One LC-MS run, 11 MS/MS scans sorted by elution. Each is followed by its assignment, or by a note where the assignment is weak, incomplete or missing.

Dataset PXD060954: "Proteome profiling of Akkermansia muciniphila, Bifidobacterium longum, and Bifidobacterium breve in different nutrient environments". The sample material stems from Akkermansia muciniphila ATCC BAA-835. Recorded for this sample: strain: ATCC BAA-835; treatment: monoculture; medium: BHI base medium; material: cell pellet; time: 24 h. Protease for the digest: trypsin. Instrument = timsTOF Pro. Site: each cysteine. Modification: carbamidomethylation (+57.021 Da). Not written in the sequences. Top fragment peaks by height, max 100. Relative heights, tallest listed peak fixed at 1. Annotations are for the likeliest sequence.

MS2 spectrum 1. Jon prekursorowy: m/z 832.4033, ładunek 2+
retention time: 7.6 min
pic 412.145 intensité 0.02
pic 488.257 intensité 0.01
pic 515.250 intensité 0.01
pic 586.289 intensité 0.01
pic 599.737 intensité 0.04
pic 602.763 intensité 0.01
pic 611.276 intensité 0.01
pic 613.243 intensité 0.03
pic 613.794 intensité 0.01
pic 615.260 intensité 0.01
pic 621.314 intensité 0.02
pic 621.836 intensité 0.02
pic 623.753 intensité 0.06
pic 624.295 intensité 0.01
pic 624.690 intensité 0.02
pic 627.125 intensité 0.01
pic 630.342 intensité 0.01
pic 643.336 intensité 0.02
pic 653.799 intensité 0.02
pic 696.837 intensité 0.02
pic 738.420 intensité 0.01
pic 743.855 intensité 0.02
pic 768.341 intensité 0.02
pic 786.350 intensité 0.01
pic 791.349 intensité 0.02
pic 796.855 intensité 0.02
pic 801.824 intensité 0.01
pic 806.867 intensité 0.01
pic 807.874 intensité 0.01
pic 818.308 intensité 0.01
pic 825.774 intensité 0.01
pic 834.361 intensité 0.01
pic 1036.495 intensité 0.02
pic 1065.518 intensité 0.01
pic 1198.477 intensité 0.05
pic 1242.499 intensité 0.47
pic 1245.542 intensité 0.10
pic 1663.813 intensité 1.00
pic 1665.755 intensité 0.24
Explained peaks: -
Best candidate: not identified

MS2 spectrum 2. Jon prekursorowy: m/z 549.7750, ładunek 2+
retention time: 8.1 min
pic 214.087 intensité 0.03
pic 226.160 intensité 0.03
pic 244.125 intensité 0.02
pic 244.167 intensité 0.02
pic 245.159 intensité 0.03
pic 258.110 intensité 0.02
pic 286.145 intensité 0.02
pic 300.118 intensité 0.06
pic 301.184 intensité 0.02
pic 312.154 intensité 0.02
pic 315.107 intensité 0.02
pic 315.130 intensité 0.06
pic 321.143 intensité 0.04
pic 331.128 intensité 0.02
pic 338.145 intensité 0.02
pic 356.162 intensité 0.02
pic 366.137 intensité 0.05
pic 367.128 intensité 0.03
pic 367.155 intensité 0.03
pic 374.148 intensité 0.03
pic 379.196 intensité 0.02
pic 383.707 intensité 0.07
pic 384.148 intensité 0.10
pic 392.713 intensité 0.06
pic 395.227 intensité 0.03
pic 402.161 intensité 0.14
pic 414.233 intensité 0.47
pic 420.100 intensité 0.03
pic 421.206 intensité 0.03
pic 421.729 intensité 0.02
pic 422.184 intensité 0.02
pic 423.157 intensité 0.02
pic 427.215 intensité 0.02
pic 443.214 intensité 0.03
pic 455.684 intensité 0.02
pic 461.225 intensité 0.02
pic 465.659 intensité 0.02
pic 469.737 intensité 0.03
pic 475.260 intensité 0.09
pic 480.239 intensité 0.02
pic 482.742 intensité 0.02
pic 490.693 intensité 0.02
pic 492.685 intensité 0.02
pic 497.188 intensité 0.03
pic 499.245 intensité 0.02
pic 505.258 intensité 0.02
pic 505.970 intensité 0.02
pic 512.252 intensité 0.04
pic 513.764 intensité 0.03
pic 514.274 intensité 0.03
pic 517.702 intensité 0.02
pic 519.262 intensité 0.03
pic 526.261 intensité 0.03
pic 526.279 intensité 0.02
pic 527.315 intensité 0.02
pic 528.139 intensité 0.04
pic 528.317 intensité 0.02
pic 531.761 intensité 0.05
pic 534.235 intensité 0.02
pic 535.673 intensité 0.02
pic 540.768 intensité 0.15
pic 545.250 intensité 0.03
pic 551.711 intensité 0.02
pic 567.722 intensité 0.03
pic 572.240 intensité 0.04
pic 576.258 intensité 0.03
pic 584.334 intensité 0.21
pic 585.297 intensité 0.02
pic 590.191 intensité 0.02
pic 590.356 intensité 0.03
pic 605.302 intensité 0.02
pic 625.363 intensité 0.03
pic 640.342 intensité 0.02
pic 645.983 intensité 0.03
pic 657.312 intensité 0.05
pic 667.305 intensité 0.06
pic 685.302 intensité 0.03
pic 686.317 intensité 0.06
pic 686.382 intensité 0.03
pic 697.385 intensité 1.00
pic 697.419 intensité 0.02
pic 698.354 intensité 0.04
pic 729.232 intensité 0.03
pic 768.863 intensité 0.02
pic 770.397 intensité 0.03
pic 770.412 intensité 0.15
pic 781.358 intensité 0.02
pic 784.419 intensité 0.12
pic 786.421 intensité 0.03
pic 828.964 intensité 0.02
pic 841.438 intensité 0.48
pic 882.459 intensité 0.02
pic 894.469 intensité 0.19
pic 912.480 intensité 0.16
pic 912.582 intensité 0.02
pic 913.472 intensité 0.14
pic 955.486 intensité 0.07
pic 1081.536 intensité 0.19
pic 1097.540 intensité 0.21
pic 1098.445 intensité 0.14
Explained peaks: -
Best candidate: no confident match

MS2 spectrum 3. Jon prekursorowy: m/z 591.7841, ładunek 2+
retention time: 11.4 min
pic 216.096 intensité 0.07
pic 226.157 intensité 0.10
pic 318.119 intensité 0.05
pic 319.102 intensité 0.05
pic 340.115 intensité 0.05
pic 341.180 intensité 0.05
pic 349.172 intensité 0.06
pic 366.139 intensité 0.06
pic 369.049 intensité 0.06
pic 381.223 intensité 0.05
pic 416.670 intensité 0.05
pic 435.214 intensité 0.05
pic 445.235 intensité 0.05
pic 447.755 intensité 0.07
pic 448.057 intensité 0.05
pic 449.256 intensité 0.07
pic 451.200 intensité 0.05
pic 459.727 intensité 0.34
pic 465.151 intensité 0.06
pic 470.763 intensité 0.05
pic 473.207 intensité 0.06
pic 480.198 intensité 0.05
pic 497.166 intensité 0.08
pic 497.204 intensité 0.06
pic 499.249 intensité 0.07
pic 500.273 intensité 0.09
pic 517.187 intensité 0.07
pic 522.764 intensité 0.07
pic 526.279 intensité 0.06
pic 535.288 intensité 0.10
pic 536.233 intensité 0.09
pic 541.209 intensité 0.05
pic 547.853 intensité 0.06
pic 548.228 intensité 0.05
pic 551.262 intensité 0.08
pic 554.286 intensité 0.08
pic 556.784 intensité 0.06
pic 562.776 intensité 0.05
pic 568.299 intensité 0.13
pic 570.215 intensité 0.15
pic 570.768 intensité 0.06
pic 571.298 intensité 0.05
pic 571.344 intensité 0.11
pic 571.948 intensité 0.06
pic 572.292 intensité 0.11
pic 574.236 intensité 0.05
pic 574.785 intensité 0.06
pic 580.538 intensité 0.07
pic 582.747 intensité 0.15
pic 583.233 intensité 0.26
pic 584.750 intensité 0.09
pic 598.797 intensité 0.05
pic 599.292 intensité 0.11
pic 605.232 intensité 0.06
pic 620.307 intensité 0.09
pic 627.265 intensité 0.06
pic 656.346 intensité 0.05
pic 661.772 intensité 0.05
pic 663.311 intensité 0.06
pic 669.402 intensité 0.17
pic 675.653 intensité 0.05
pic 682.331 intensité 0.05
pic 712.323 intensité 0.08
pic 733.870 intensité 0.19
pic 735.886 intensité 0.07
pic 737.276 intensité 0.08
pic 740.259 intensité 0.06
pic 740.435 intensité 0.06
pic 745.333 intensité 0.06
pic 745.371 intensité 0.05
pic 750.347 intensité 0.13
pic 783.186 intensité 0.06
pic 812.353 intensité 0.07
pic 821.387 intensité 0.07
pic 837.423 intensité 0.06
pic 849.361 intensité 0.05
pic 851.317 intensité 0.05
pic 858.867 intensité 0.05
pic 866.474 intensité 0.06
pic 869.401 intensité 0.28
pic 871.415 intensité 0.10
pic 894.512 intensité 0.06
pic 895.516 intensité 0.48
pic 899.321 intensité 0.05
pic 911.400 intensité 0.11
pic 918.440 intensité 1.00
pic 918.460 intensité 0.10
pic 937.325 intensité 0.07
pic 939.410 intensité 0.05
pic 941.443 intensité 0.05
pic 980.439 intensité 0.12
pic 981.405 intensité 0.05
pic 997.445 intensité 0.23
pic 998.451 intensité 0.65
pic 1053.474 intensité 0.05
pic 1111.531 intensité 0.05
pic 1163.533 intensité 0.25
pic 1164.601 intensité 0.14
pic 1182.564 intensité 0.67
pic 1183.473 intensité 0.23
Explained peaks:
663.311 y6
750.347 y7
821.387 y8
918.440 y9
459.727 y9^2+
318.119 y2-17
Best candidate: YTPASALGSCR
Reliability: 60%
Competing matches: another sequence or form - 40%

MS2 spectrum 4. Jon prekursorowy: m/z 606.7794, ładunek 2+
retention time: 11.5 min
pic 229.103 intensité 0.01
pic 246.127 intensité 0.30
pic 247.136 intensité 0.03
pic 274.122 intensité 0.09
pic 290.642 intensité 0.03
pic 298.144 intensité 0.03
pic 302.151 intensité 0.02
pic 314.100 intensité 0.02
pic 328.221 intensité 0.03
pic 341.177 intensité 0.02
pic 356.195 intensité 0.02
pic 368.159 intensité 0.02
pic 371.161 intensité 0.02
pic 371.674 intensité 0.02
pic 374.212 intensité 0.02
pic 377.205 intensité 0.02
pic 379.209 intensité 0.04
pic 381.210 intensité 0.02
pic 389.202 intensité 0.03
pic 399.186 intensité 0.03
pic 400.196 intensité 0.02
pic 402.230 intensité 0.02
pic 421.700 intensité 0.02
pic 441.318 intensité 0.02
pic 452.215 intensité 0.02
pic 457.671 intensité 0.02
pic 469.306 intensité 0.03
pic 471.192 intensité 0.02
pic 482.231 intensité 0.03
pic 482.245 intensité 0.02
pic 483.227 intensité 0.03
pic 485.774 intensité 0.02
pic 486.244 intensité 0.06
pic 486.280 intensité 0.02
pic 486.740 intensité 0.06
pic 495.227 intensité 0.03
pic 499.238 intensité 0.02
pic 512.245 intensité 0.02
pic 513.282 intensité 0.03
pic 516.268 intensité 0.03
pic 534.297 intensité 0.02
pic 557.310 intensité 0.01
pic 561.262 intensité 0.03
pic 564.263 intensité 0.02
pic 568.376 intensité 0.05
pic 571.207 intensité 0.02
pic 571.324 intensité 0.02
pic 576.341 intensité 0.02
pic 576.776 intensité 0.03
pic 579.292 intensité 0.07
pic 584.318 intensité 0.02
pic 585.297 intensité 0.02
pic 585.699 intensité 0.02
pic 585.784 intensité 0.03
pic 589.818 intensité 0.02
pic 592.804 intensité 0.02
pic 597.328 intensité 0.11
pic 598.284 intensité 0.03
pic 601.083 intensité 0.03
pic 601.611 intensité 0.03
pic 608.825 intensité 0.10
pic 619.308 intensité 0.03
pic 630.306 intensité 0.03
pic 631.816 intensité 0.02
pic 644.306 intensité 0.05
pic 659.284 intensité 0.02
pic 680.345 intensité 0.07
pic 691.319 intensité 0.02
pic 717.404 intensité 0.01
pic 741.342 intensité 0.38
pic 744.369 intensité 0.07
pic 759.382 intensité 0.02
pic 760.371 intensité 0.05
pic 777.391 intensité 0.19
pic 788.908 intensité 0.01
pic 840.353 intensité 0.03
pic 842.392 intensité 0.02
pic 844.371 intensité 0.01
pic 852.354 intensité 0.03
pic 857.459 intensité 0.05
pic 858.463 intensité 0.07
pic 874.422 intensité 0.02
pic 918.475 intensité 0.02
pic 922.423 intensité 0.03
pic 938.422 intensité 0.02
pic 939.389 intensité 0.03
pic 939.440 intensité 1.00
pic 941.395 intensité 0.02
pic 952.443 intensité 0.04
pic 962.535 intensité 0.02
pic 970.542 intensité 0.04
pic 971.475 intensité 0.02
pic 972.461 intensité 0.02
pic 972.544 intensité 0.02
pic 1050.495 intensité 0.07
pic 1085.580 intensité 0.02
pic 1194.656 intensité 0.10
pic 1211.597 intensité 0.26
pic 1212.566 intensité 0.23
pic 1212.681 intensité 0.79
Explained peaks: -
Best candidate: none found

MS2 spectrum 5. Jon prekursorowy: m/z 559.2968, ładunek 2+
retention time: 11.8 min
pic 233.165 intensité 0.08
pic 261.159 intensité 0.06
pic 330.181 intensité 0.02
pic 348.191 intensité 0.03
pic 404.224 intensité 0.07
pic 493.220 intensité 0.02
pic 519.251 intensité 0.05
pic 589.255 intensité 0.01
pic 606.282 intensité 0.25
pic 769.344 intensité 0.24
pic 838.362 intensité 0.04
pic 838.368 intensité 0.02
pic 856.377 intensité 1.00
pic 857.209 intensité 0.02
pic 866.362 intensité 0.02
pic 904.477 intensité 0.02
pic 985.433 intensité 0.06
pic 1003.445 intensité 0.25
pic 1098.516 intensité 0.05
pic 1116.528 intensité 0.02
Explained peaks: -
Best candidate: none found

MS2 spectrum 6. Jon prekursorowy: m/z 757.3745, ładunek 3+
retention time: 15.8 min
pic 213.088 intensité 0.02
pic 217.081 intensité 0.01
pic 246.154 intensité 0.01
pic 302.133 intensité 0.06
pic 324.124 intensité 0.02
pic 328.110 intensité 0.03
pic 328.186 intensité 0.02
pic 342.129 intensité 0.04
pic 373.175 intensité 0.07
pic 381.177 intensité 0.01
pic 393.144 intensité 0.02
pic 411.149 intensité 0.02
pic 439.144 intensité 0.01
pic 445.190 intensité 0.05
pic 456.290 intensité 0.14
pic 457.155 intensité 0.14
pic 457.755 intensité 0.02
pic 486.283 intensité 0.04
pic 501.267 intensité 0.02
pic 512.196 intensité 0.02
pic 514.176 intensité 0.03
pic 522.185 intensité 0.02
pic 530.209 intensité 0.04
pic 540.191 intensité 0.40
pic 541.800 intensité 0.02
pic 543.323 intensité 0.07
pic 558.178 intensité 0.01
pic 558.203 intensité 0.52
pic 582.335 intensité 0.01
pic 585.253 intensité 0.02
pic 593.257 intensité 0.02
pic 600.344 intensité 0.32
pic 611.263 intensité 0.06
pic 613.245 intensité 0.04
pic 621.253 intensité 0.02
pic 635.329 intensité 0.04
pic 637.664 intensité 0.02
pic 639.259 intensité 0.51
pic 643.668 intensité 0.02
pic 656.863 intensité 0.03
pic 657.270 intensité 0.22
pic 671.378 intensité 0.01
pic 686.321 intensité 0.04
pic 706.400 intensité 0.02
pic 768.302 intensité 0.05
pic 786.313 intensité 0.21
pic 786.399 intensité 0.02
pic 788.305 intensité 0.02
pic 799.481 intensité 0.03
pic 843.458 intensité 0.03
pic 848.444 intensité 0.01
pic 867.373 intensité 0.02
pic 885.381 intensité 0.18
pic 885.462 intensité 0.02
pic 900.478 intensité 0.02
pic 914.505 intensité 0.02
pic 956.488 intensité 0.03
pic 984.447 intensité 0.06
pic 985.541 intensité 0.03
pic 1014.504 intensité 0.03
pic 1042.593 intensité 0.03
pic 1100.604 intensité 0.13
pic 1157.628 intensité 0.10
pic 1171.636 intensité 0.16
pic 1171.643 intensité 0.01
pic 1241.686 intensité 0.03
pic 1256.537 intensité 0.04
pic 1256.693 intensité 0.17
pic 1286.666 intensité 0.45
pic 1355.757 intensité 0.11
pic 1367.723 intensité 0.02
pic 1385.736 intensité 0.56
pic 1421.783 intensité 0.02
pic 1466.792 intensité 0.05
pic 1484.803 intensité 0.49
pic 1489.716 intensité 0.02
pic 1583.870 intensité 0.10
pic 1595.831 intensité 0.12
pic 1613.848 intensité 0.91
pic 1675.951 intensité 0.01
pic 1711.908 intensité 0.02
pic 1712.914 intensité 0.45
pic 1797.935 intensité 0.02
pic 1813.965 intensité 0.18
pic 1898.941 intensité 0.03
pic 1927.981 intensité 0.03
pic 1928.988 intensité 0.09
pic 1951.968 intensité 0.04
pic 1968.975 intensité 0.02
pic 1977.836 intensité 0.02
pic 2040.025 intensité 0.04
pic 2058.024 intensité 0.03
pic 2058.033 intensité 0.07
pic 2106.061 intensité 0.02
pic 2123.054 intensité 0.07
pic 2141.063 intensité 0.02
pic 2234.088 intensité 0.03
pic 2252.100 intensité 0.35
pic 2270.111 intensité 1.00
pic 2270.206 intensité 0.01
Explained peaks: -
Best candidate: unknown

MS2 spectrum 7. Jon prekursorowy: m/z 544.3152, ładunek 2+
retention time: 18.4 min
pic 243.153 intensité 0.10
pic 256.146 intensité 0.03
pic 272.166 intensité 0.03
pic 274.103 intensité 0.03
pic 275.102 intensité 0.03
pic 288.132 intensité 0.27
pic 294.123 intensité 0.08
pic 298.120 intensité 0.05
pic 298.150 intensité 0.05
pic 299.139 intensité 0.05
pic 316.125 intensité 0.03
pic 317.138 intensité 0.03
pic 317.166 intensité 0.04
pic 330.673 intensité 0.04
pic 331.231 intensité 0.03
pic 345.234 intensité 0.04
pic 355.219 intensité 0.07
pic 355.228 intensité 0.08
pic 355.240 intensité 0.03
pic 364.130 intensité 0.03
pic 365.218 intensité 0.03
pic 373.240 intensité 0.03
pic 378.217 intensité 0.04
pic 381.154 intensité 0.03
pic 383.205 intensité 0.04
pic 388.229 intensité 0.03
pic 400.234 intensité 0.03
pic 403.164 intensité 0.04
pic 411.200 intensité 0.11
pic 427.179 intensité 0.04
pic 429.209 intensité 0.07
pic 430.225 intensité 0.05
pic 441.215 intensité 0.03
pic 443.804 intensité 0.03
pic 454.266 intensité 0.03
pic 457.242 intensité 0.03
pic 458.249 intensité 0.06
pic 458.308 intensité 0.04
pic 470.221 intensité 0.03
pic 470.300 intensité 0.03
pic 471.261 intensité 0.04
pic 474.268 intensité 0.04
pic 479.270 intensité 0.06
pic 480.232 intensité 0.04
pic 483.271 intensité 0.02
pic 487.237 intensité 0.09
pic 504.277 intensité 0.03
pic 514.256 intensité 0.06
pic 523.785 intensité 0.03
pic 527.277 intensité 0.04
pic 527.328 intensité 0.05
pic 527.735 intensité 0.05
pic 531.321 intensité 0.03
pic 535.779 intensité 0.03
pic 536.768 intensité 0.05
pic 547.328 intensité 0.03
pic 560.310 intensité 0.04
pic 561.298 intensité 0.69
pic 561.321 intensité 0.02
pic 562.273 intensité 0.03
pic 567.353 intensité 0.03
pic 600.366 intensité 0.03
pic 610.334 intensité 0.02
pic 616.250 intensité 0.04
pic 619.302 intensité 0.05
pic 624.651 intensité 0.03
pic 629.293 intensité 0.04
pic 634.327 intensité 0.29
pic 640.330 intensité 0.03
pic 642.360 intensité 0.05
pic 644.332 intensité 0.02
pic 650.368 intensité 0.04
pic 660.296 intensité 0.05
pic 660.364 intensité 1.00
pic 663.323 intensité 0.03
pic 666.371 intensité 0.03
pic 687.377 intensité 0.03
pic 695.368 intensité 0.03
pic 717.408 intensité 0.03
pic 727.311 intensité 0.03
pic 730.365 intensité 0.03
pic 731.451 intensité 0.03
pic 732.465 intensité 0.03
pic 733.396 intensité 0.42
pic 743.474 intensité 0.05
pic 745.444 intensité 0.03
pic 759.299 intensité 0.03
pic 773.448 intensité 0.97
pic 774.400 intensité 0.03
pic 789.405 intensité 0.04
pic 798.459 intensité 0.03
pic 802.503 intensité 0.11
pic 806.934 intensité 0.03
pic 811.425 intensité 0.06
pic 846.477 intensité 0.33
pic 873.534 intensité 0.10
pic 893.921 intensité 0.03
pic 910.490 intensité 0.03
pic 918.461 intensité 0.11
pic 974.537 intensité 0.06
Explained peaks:
634.327 y5
733.396 y6
846.477 y7
974.537 y8
355.228 b3
383.205 y3-17
Best candidate: LQLVSFQPR
Reliability: 80%
Competing matches: another sequence or form - 20%
Probable co-eluting peptide: EWLVSEGLR [z=2] - b2 316.125, b3 429.209, y4 474.268, y5 561.298, y6 660.364, y7 773.448

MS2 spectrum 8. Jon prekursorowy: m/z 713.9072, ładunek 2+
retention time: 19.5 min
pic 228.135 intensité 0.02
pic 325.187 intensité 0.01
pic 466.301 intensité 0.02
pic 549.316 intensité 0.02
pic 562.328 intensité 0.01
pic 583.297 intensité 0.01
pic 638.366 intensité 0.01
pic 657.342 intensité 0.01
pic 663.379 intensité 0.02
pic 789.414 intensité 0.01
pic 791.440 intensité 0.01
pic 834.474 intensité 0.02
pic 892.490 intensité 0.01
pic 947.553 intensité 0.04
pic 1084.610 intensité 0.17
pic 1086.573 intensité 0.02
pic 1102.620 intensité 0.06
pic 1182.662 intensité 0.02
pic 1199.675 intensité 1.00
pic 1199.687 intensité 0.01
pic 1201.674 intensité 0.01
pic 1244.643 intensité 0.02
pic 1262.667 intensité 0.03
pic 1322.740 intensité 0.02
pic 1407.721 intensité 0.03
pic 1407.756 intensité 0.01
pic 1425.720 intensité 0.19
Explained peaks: -
Best candidate: unassigned

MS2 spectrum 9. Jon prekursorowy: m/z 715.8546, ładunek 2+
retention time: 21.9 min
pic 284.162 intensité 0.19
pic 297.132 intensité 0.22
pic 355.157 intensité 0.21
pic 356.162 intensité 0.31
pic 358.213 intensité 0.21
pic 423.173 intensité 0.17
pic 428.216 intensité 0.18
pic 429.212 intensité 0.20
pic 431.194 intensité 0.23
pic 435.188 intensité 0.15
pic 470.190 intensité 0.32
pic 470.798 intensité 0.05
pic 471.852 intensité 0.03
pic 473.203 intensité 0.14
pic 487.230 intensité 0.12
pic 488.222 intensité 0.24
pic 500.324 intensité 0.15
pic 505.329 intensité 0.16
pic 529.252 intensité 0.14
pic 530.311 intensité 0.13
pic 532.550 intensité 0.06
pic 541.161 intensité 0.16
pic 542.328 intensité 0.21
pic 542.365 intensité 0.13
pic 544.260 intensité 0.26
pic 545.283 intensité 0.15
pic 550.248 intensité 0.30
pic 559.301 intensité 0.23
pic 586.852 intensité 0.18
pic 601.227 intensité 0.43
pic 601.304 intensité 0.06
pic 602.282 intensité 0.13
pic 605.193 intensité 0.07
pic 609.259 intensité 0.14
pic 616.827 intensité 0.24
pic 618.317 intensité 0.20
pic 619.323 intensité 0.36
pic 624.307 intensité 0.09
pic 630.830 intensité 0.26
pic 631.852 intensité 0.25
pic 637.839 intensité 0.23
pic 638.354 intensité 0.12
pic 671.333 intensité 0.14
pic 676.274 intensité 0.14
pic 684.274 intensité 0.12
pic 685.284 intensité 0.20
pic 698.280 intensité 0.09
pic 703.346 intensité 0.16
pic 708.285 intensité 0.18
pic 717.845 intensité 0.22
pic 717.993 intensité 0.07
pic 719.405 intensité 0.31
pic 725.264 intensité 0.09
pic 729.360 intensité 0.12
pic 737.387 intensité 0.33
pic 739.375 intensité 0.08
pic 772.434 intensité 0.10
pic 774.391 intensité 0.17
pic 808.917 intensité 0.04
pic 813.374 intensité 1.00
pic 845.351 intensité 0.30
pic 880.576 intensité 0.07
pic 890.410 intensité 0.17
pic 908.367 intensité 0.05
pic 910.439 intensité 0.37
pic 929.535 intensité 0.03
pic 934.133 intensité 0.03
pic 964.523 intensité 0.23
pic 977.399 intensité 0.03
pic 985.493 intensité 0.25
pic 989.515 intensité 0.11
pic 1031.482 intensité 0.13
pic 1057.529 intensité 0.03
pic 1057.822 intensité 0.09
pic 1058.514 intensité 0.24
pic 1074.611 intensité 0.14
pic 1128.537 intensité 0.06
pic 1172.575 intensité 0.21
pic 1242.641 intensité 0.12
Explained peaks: -
Best candidate: no confident match

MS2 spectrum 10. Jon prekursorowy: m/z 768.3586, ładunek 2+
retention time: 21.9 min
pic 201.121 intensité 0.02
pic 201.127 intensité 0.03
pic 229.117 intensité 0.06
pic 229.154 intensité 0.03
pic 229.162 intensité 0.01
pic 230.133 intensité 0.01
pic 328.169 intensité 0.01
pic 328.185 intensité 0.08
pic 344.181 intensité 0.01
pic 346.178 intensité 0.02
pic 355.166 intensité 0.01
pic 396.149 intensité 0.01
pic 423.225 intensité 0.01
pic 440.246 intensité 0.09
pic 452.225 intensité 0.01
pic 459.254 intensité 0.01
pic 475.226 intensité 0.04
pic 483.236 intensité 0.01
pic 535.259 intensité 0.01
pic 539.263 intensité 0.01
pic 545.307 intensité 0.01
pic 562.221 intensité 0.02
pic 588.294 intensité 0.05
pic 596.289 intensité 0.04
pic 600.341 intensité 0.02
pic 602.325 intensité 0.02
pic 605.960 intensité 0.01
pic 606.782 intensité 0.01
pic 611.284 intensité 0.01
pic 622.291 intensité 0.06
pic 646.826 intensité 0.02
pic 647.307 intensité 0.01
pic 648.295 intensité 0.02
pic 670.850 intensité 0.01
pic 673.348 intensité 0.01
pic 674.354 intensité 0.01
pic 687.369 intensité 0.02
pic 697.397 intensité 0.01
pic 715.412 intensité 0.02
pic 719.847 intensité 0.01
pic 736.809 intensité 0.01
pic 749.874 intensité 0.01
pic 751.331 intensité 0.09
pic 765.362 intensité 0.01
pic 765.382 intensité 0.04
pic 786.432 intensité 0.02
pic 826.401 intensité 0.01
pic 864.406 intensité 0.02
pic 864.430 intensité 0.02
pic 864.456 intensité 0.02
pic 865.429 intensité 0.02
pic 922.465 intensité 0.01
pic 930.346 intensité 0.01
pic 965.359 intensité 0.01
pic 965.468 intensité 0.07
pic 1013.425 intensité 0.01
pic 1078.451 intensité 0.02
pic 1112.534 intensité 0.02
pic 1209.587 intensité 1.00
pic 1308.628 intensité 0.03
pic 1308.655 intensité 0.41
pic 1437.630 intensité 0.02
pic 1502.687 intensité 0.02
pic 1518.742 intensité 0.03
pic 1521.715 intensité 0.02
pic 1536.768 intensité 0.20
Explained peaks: -
Best candidate: none found
Part of the spectrum fits: VEVPFTLEFQGDR [z=2] - b2 229.117, b3 328.185, y4 475.226, y5 622.291, y8 965.468, y9 1112.534, y10 1209.587, y11 1308.655

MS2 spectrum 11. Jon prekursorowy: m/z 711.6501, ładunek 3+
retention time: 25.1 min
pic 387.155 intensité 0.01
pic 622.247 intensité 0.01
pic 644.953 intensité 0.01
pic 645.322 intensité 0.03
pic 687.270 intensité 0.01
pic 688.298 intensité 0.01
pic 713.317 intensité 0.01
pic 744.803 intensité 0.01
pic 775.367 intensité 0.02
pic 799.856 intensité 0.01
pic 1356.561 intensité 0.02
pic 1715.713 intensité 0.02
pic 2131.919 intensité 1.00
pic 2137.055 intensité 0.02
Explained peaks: -
Best candidate: no confident match